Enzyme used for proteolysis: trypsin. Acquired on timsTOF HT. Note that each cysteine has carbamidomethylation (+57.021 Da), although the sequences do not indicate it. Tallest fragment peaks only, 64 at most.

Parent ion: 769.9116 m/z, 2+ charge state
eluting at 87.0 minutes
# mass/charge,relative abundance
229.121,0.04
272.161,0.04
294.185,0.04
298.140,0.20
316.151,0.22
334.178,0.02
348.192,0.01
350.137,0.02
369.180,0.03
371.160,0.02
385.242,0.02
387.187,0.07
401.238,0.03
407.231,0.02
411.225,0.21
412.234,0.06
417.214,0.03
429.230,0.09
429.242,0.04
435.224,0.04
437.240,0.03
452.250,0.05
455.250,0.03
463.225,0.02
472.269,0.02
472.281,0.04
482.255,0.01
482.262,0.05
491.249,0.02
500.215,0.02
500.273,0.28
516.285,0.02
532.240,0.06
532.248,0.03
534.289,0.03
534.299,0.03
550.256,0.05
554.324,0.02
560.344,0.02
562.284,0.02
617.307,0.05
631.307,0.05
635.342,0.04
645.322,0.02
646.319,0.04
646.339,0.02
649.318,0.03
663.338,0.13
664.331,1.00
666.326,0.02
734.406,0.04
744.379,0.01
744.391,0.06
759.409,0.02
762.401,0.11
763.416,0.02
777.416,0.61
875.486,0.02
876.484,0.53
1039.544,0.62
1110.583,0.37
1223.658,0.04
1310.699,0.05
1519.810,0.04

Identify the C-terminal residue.
Lysine (K).

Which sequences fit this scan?
DISLAYVIPDGTFK
Confidence: high, 99%
Runners-up: -

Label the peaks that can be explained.
b2 (229.121); SLA internal (272.161); y2 (294.185); b3-H2O (298.140); b3 (316.151); AYV internal (334.178); LAY internal (348.192); ISLA internal (385.242); a4 (401.238); b4-H2O (411.225); b4 (429.230); y4-NH3 (435.224); y4 (452.250); a5 (472.281); b5-H2O (482.262); b5 (500.273); y5-NH3 (550.256); a6 (635.342); b6-H2O (645.322); y6-H2O (646.319); b6 (663.338); y6 (664.331); a7 (734.406); b7-H2O (744.391); y7-H2O (759.409); b7 (762.401); y7 (777.416); b8 (875.486); y8 (876.484); y9 (1039.544); y10 (1110.583); y11 (1223.658); y12 (1310.699)

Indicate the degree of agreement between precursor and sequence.
The error is +3.8 ppm, given a calculated m/z of 769.9087.

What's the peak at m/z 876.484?
m/z 876.484: y8, the last 8 residues (VIPDGTFK), charge 1+.

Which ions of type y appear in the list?
y2, y4, y6, y7, y8, y9, y10, y11 and y12.